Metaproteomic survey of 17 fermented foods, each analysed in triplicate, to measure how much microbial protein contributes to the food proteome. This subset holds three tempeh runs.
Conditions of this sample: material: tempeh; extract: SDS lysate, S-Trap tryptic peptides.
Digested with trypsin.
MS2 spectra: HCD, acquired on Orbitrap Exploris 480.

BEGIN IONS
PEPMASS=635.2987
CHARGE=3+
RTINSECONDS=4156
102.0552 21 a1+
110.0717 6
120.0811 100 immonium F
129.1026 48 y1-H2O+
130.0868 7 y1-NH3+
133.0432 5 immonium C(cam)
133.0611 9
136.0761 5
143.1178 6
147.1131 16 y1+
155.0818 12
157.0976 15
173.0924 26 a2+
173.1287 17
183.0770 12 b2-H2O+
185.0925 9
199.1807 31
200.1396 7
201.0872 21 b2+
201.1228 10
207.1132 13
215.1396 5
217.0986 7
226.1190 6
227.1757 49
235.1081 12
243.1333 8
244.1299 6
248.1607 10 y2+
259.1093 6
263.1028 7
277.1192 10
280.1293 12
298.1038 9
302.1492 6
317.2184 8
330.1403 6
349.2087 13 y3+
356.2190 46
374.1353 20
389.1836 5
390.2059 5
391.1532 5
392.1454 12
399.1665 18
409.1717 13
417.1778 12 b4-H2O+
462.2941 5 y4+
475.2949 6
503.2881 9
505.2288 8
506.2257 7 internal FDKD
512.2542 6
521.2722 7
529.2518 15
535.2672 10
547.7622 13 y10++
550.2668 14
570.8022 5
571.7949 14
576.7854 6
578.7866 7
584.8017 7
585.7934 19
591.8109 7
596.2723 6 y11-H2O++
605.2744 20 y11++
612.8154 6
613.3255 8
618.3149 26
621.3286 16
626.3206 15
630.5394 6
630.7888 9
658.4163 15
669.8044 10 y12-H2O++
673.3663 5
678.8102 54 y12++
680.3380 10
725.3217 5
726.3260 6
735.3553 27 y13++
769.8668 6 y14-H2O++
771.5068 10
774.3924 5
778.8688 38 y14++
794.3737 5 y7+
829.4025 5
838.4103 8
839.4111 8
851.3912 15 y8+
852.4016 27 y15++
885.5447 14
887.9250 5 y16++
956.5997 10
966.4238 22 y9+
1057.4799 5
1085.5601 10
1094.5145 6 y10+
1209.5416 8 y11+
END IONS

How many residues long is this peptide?
Its length is 17 residues.

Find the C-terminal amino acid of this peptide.
Lysine [K].

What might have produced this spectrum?
EAFSLFDKDGDGC[Carbamidomethyl]ITTK [high, 99%]

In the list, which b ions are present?
b2.

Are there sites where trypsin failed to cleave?
1; cleavage was missed after K8.